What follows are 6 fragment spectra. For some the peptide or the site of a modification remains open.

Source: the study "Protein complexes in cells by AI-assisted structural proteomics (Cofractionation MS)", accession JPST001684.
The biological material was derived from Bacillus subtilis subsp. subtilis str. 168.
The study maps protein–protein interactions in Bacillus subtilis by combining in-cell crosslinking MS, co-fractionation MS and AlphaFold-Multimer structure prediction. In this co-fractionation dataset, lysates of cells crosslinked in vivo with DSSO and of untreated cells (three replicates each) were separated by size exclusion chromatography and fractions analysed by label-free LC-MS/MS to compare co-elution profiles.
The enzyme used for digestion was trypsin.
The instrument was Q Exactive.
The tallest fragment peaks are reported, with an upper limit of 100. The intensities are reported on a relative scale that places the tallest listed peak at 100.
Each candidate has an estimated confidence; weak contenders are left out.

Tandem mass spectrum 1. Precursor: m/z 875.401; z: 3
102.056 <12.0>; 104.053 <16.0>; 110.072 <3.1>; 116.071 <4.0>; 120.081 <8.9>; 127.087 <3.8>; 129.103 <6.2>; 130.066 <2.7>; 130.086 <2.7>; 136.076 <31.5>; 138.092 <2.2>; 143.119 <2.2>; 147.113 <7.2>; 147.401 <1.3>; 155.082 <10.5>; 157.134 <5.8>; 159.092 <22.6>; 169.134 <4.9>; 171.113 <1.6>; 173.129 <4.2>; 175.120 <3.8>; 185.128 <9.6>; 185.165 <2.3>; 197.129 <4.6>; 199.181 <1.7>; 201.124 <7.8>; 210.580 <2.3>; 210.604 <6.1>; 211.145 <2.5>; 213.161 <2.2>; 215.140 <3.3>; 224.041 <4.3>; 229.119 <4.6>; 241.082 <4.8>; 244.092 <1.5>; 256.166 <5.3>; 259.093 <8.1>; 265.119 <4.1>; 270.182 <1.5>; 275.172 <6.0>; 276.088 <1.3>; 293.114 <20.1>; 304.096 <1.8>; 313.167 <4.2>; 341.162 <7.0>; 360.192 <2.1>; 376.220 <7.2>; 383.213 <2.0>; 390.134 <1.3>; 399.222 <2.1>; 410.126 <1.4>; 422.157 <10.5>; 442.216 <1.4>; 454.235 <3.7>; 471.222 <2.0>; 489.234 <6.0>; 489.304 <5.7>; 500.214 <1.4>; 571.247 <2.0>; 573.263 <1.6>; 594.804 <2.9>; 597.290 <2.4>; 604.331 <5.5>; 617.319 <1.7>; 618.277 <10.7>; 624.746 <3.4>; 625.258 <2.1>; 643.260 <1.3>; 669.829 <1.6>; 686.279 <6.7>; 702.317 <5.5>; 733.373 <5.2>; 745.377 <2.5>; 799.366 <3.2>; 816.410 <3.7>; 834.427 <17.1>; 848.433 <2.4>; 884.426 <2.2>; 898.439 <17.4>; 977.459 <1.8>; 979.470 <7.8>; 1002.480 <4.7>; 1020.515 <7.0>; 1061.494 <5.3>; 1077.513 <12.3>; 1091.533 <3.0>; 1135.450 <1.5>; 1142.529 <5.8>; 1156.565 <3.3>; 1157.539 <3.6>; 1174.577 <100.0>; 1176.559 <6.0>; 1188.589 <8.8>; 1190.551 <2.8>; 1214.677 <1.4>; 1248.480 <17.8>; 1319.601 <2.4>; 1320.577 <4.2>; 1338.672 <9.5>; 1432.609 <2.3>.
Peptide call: ALAE[+14.0157]C[+71.0371]EPVYEEMPGWTEDITGAK, 40%
Assignments: y1 at 147.113; y3 at 275.172; y3^2 at 138.092; y4 at 376.220; y5 at 489.304; y6 at 604.331; y7 at 733.373; y8 at 834.427; y9 at 1020.515; y10 at 1077.513; y11 at 1174.577; b2 at 185.128; b3 at 256.166; b4 at 399.222; b5 at 573.263; b6 at 702.317; b7 at 799.366; b8 at 898.439; b9 at 1061.494; b10 at 1190.551; b11 at 1319.601; y1-H2O at 129.103; y1-NH3 at 130.086; y2-NH3 at 201.124; y8-H2O at 816.410; y9-H2O at 1002.480; y11-H2O at 1156.565; y11-NH3 at 1157.539; b12-H2O at 1432.609; a2 at 157.134; internal PG-CO at 127.087; internal PG at 155.082; internal PV-CO at 169.134; internal PV at 197.129; internal IT at 215.140; internal DI at 229.119; internal EE-H2O at 241.082; internal EE at 259.093; internal YE-CO at 265.119; internal YE at 293.114; internal C[+71.0371]E at 304.096; internal PGW at 341.162; internal PVY at 360.192; internal EEM at 390.134; internal YEE at 422.157; internal EPVY at 489.234; internal PVYEE at 618.277; internal PGWTED at 686.279; immonium E at 102.056; immonium M at 104.053; immonium Y at 136.076; immonium W at 159.092

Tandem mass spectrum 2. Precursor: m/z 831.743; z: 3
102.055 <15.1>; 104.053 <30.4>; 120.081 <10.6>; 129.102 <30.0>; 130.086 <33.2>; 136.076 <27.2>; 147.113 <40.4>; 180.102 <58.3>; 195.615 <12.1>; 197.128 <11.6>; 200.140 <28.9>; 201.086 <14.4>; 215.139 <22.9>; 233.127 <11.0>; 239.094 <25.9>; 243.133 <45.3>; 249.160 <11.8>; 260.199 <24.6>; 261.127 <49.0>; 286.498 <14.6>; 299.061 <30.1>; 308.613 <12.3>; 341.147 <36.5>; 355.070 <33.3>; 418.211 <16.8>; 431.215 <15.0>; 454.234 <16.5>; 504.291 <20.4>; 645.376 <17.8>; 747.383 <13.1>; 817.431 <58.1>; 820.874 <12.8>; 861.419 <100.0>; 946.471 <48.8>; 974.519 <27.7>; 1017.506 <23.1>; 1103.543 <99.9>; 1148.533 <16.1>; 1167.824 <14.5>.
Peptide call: RYLAENNIEIEMAEGDE(me)ELLK, 40%; RYLAENNIEIEMAEGDEE(me)LLK, 40%
Protein's organism: Bacillus subtilis
Assignments, assuming the first: y1 at 147.113; y2 at 260.199; y5 at 645.376; y7 at 817.431; y8 at 946.471; y9 at 1017.506; y10 at 1148.533; b4 at 504.291; b6 at 747.383; b7 at 861.419; b7^2 at 431.215; b8 at 974.519; b9 at 1103.543; y1-H2O at 129.102; y1-NH3 at 130.086; internal AE at 201.086; internal IE-CO at 215.139; internal IE at 243.133; immonium E at 102.055; immonium M at 104.053; immonium Y at 136.076

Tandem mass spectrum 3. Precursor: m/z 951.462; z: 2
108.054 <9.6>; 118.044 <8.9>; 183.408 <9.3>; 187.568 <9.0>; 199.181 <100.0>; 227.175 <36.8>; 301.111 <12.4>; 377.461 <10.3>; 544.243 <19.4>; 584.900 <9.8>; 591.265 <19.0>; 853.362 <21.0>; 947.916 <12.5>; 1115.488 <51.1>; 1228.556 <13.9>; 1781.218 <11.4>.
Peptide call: unknown

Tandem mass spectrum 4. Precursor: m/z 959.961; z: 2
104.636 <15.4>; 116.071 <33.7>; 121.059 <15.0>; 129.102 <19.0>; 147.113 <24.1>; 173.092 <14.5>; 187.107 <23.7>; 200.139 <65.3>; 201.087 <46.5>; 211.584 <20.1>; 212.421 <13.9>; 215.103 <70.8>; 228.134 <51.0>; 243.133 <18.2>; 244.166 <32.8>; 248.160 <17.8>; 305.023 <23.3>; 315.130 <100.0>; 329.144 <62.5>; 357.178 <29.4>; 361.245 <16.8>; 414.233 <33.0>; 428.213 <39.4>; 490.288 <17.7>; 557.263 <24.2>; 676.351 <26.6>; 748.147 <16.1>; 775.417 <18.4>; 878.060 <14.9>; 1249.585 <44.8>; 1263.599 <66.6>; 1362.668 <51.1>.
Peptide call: unassigned

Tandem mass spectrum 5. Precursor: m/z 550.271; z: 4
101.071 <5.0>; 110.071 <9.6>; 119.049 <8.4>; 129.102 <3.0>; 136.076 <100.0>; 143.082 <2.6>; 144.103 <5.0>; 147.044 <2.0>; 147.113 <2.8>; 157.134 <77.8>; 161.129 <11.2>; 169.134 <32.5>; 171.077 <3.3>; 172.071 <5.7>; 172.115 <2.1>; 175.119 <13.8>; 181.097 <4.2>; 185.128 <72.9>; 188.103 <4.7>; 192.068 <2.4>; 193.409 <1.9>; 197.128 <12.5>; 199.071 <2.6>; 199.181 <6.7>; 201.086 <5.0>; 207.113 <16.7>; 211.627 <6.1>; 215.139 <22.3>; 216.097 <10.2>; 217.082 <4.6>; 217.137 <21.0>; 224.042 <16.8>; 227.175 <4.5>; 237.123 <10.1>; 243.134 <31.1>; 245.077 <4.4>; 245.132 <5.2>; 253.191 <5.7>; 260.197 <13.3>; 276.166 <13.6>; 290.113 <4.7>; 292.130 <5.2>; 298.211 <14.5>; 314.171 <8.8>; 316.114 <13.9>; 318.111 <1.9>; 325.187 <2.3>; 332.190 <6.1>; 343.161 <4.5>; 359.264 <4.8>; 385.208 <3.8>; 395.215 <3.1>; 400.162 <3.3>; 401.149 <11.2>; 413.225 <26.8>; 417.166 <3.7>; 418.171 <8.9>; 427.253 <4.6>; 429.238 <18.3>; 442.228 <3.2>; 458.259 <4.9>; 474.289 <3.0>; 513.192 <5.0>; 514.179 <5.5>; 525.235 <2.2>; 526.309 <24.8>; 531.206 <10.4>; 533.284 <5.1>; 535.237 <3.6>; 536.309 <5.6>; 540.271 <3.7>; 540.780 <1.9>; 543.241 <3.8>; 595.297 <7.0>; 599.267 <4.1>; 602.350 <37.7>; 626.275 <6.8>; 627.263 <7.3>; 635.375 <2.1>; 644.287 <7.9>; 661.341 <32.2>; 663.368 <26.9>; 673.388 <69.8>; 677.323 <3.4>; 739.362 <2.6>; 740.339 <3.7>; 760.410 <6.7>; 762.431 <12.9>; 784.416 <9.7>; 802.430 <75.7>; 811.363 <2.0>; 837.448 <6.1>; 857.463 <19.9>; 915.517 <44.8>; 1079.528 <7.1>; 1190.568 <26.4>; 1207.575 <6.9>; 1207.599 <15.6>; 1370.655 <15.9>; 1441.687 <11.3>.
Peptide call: NTDEALLAYQN(-nh3)GYVHLHTR, 70%
Assignments: y1 at 175.119; y2 at 276.166; y3 at 413.225; y3^2 at 207.113; y4 at 526.309; y5 at 663.368; y5^2 at 332.190; y6 at 762.431; y9 at 1079.528; y9^2 at 540.271; y10 at 1207.599; y11 at 1370.655; y12 at 1441.687; b2 at 216.097; b5 at 531.206; b6 at 644.287; y3-H2O at 395.215; y10-NH3 at 1190.568; y10-H2O^2 at 595.297; y11-NH3^2 at 677.323; b2-NH3 at 199.071; b5-H2O at 513.192; b5-NH3 at 514.179; b6-H2O at 626.275; b6-NH3 at 627.263; b7-H2O at 739.362; b7-NH3 at 740.339; a2 at 188.103; internal ALL at 298.211; internal EAL at 314.171; internal DEA at 316.114; internal EALL at 427.253; immonium Q at 101.071; immonium H at 110.071; immonium Y at 136.076

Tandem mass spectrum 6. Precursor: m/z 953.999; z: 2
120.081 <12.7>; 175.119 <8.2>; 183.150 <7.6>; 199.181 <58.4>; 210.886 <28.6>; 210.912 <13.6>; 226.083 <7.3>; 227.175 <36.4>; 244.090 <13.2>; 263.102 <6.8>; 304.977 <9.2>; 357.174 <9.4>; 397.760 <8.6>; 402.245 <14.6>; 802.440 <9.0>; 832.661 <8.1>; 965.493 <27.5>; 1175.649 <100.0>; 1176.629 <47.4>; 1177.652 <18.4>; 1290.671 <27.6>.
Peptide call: not identified